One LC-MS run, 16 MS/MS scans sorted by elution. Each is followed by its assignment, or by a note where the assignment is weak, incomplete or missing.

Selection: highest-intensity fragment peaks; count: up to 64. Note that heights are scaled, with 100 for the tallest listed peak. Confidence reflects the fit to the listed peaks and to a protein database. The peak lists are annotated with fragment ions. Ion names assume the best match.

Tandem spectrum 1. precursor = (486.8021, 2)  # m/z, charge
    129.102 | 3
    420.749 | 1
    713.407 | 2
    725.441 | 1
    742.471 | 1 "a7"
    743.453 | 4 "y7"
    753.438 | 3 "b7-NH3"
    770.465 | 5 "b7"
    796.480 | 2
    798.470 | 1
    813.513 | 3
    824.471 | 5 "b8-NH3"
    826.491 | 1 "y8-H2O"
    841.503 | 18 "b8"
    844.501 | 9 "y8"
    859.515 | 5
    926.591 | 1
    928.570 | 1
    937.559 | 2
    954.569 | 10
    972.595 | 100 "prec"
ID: KTKRGQAAL
Estimated probability: 85%
Also possible: KTQQRAKI (15%)
The evidence is split between these peptides.
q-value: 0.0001
Order not shown by the fragments: K3-A7

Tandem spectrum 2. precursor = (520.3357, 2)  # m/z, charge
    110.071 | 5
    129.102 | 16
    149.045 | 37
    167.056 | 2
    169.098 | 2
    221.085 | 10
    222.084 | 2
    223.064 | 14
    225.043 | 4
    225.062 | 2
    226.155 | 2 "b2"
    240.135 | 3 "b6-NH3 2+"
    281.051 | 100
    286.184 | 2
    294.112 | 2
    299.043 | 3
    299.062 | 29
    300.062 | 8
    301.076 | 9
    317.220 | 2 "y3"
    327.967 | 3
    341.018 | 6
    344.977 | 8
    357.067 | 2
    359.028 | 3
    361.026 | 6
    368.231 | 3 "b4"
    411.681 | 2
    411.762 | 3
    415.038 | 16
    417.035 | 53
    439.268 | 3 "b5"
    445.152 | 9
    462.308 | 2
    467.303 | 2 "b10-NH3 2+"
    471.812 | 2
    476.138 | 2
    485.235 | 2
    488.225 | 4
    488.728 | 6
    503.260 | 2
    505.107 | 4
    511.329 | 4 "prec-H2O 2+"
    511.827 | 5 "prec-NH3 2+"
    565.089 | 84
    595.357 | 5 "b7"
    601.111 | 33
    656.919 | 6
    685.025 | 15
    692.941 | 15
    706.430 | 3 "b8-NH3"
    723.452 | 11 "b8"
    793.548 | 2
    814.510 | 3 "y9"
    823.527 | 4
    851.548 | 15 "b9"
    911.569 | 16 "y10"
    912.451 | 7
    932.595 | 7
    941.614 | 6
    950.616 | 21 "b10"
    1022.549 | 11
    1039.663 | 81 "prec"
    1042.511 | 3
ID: KPAAAGVKKVA
Estimated probability: 90%
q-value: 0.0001
Order not shown by the fragments: G6-V7

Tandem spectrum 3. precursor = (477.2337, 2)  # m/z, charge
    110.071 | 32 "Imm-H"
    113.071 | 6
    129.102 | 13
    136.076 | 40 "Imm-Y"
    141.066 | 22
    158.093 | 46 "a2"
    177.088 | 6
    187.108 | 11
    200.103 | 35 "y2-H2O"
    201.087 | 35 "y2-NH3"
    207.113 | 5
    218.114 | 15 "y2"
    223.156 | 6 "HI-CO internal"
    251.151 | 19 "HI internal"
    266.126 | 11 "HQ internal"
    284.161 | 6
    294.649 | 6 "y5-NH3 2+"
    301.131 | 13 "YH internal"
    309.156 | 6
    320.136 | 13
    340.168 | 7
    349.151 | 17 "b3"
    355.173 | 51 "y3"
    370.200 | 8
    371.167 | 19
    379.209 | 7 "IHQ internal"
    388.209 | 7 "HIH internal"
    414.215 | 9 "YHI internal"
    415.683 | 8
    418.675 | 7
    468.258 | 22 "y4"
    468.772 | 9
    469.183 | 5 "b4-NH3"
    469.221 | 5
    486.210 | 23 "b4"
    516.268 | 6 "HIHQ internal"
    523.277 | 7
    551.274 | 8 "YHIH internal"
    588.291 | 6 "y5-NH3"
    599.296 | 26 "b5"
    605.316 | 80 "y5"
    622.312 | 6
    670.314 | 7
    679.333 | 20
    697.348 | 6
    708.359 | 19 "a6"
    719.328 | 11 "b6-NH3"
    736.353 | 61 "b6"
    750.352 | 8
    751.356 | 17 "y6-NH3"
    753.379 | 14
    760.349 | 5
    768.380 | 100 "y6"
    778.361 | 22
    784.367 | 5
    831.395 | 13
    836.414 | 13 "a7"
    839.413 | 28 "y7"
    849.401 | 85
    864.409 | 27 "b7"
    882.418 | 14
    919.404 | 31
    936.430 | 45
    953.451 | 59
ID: NAYHIHQA
Estimated probability: 99%
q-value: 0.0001
Order not shown by the fragments: none

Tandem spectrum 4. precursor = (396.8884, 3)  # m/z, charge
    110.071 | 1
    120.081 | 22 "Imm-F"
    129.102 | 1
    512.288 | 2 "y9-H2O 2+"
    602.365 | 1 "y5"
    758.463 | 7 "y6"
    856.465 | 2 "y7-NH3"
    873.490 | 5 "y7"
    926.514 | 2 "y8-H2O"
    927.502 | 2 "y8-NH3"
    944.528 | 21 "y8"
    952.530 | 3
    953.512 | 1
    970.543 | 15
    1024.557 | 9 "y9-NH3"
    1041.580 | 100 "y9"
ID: FPADRKRVEA
Estimated probability: 99%
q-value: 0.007
Order not shown by the fragments: K6-A10

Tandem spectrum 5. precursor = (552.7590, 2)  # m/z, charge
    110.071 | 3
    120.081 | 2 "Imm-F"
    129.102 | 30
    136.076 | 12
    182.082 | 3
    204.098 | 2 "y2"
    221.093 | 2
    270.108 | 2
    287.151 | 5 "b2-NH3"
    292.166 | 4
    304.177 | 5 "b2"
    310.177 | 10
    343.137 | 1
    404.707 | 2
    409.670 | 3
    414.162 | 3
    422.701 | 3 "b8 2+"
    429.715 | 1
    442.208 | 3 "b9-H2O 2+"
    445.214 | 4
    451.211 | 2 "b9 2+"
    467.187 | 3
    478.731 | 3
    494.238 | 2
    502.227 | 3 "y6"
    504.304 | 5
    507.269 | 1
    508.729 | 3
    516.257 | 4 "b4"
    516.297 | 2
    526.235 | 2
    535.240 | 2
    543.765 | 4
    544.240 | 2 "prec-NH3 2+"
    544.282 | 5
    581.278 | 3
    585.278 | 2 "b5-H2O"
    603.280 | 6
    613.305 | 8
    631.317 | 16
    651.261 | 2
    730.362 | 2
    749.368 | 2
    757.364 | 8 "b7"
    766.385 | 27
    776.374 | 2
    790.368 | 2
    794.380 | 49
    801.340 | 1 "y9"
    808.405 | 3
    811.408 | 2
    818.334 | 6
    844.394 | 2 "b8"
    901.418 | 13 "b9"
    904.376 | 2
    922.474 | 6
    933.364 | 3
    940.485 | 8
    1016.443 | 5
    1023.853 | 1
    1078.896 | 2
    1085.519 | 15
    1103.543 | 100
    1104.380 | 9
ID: FRPDSPGSGNA
Estimated probability: 90%
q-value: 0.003
Order not shown by the fragments: F1-R2, P3-D4, P6-G7, N10-A11
Likely also present: RSSNVSYKY (2+), giving y1 182.082, y2 310.177, b4 445.214, b5 544.282, b6 631.317, b7 794.380, b8 922.474

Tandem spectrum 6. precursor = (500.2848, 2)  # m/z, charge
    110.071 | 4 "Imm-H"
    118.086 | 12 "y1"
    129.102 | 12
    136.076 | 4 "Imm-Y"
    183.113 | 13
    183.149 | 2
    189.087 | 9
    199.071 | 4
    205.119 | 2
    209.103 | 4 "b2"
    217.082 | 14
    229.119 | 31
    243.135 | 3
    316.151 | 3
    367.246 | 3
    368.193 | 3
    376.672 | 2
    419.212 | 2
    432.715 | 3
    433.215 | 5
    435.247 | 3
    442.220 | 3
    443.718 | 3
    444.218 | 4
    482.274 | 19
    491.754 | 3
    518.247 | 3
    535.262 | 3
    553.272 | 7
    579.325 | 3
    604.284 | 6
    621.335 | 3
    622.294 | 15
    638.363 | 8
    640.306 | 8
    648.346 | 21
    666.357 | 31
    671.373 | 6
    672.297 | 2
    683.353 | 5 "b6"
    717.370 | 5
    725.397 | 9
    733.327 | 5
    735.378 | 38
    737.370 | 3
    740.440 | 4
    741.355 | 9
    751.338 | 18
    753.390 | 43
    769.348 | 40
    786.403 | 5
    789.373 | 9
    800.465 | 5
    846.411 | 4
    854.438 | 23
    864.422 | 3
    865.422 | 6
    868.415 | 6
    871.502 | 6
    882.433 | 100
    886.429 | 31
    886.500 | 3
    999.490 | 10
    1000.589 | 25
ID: HATYPIKAV
Estimated probability: 85%
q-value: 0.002
Order not shown by the fragments: H1-A2, T3-I6, K7-A8
Likely also present: LPRDPSSEV (2+), giving b3 367.246, b4 482.274, y5 518.247, b5 579.325, b6 666.357, b7 753.390, y7 789.373, b8 882.433, y8 886.429

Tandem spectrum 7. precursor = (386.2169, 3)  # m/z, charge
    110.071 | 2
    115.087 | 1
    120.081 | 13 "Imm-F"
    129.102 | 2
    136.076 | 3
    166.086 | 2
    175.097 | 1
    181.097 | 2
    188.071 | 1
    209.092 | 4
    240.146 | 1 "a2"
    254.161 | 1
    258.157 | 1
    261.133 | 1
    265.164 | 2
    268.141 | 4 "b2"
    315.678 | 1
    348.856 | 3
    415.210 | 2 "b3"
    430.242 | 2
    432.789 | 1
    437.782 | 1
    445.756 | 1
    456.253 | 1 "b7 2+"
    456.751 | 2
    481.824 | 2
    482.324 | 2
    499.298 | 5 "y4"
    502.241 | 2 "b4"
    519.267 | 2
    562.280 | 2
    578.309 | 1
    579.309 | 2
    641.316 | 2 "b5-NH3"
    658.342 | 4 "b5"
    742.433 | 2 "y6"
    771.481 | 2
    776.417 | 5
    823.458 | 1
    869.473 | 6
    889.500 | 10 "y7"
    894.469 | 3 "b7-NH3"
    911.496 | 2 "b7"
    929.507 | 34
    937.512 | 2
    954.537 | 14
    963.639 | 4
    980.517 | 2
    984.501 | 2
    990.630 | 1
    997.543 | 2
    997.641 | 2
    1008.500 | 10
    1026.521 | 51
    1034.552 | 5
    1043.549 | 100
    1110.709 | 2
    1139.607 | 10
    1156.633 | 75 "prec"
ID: [Gln->pyro-Glu]-QRFSRPRNL
Estimated probability: 90%
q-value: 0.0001
Order not shown by the fragments: Q1-R2, P6-R7, N8-L9

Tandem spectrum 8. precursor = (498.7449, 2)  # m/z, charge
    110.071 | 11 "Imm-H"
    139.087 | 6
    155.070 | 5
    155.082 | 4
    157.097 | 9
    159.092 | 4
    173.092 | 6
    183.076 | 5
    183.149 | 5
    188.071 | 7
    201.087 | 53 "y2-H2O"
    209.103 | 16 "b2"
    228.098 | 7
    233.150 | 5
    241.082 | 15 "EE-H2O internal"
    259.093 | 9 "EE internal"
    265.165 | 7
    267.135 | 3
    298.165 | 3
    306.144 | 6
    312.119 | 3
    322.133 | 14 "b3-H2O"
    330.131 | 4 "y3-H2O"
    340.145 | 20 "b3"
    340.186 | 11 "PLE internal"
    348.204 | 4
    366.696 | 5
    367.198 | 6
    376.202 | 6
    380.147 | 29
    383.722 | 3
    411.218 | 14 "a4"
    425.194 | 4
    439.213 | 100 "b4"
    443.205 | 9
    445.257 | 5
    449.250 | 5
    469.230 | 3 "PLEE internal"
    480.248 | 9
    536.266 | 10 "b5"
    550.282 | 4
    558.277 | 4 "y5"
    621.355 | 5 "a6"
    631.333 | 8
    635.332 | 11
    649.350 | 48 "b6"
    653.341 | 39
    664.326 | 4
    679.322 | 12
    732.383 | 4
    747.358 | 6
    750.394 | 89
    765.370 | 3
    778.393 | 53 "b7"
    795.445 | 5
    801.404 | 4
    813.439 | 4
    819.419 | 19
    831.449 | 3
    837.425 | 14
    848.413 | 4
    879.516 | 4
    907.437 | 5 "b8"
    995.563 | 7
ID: HAMVPLEEA
Estimated probability: 99%
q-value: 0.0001
Order not shown by the fragments: H1-A2
Likely also present: ASSPPLHTW (2+), giving y2 306.144, y3 443.205, y5 653.341, y6 750.394, y7 837.425

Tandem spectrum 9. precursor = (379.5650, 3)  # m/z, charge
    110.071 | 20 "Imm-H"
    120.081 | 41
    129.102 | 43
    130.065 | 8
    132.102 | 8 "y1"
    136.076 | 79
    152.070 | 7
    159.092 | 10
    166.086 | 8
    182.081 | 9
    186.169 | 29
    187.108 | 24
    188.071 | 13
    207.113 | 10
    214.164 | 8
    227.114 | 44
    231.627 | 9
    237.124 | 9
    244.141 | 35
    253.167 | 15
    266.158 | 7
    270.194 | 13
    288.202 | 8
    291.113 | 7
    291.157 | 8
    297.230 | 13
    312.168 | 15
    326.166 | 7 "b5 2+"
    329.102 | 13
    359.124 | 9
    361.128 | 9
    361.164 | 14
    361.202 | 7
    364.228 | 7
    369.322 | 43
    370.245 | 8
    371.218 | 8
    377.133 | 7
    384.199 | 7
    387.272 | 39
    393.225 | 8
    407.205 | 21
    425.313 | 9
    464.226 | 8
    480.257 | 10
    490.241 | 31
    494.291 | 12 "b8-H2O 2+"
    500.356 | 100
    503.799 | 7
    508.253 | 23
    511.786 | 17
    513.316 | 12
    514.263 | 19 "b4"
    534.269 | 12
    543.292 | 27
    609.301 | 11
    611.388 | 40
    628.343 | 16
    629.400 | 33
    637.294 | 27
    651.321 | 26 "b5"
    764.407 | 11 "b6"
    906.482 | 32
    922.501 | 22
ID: ERIDHIKLL
Estimated probability: 85%
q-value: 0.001
Order not shown by the fragments: E1-D4, K7-L8

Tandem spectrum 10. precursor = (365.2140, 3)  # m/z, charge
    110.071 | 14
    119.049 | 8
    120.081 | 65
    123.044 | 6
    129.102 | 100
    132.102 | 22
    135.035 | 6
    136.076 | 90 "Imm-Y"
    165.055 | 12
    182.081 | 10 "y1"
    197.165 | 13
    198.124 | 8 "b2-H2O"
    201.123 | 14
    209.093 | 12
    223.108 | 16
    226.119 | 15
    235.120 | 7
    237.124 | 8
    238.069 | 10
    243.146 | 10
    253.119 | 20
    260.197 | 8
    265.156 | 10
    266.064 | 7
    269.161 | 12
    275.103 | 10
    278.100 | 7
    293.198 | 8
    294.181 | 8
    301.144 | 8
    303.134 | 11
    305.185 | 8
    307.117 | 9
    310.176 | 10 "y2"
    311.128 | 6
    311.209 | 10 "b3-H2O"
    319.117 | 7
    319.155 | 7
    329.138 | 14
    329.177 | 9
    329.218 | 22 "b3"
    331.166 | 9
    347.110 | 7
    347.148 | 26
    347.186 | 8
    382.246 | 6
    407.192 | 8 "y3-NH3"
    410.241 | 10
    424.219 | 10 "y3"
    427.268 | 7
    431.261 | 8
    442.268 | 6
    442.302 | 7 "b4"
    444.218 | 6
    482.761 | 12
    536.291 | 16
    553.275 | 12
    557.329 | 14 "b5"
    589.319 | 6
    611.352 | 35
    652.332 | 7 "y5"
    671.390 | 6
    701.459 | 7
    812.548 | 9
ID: KSLLDLNKY
Estimated probability: 99%
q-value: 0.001
Order not shown by the fragments: K1-L3

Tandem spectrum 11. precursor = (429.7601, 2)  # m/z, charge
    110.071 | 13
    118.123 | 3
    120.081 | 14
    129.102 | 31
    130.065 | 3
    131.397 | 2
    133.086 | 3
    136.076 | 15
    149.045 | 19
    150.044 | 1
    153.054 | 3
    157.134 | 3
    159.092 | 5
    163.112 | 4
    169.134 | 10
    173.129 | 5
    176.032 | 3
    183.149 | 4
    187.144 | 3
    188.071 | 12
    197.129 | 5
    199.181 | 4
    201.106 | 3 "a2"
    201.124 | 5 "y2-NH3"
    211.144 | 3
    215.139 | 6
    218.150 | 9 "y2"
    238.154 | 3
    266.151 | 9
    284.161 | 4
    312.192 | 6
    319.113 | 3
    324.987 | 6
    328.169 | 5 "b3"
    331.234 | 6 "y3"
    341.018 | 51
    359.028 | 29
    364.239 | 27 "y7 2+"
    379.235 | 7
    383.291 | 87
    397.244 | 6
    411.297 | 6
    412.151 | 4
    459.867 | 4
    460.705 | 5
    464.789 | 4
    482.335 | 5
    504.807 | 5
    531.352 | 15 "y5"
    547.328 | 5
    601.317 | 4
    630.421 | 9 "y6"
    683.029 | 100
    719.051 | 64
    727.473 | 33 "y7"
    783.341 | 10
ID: MPVSLLKA
Estimated probability: 99%
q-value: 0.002
Order not shown by the fragments: S4-L5, K7-A8

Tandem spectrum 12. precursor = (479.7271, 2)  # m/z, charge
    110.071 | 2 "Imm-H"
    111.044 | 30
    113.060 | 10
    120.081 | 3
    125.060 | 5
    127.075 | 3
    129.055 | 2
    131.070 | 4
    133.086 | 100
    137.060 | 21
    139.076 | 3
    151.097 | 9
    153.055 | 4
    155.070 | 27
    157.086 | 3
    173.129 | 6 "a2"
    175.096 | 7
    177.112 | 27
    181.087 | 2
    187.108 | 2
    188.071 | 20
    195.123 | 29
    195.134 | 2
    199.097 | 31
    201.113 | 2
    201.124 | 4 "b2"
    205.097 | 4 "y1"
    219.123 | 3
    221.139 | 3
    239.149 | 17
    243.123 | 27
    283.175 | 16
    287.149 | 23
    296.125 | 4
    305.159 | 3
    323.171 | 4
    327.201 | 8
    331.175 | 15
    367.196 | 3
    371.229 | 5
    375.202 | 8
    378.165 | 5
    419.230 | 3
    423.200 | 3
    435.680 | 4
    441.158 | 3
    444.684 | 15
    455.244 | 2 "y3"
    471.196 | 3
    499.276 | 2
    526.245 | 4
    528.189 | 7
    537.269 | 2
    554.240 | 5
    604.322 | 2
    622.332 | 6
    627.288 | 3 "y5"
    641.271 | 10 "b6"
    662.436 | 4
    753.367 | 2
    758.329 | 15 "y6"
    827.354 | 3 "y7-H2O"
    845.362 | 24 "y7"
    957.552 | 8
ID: ISMGDHLW
Estimated probability: 90%
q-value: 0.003
Order not shown by the fragments: G4-D5

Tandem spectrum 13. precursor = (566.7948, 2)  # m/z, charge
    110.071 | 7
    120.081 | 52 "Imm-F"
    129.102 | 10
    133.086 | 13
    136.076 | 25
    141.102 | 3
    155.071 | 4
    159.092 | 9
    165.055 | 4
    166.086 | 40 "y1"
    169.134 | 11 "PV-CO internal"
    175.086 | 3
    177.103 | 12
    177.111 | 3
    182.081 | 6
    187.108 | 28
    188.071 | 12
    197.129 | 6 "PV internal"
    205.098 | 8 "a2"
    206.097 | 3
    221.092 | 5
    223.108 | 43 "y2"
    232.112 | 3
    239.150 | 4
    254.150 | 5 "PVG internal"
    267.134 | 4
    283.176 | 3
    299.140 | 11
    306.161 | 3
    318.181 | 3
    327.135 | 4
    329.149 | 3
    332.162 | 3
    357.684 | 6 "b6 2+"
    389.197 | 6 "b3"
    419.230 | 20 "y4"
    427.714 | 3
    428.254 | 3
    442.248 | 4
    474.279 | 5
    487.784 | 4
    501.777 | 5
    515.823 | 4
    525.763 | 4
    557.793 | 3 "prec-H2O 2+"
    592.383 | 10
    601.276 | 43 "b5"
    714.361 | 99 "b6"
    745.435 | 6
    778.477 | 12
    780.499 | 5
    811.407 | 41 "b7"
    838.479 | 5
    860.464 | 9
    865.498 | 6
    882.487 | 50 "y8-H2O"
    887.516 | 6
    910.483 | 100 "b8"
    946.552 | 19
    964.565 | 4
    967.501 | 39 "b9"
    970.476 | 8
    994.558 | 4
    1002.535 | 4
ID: MTRPDLPVGF
Estimated probability: 99%
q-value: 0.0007
Order not shown by the fragments: M1-R3, P4-D5

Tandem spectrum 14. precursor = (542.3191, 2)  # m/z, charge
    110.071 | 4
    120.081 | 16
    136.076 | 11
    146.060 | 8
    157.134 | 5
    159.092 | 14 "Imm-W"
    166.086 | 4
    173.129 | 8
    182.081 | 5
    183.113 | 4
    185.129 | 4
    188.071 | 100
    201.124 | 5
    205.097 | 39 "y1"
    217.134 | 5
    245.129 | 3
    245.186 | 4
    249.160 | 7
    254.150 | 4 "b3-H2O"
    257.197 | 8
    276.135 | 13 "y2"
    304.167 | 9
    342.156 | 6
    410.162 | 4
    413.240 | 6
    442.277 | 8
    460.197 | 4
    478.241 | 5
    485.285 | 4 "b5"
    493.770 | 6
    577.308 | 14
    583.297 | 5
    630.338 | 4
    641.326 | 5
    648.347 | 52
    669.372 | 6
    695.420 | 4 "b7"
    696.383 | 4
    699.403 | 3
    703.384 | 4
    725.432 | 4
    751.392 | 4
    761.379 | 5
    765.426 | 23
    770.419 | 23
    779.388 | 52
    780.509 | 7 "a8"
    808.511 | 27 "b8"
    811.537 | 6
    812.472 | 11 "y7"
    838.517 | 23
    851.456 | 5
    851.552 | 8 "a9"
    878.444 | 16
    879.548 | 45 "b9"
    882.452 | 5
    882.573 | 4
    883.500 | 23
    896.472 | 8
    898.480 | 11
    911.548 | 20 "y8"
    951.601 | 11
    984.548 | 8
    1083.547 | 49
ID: ATVGRPLIAW
Estimated probability: 99%
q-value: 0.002
Order not shown by the fragments: A1-T2, G4-R5, P6-L7

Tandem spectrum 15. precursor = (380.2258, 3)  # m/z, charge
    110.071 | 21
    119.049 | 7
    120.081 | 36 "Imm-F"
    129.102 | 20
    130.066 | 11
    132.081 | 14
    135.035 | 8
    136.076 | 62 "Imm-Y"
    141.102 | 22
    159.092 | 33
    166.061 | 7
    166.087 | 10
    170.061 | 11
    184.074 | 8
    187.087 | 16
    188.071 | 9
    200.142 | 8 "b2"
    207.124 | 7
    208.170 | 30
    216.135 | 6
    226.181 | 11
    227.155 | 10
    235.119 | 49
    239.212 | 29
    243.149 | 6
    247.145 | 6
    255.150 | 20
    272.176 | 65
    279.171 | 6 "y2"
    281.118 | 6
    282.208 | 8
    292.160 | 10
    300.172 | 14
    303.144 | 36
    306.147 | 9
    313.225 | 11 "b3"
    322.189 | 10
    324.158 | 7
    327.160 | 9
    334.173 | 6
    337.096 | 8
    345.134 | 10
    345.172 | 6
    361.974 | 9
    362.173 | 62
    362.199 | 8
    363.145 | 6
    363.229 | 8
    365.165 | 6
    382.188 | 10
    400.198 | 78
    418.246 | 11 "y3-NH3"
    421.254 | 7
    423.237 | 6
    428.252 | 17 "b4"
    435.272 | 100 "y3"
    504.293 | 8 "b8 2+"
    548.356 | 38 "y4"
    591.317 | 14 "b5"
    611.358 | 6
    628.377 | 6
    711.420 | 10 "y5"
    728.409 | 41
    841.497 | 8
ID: KAIDYIRFL
Estimated probability: 99%
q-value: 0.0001
Order not shown by the fragments: K1-A2

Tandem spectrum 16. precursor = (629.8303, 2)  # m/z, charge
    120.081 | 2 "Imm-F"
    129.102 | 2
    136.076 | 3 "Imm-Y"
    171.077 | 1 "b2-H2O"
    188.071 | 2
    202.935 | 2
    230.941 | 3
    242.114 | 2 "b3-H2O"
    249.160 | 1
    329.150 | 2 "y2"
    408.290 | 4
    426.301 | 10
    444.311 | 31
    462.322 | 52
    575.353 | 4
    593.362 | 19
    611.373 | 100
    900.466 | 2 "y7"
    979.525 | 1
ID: TSAVMQALKYF
Estimated probability: 60%

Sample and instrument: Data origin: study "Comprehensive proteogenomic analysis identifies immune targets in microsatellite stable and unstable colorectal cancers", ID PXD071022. The analysed material came from Homo sapiens. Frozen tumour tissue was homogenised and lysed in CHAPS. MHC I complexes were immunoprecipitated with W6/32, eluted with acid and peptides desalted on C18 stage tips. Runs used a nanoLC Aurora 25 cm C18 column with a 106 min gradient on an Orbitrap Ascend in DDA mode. Recorded for this sample: material: primary tumor tissue (colon); clinical group: colorectal adenocarcinoma; extract: HLA class I peptides (W6/32 immunoprecipitation). The peptides were measured without protease digestion. Acquisition instrument: Orbitrap Ascend.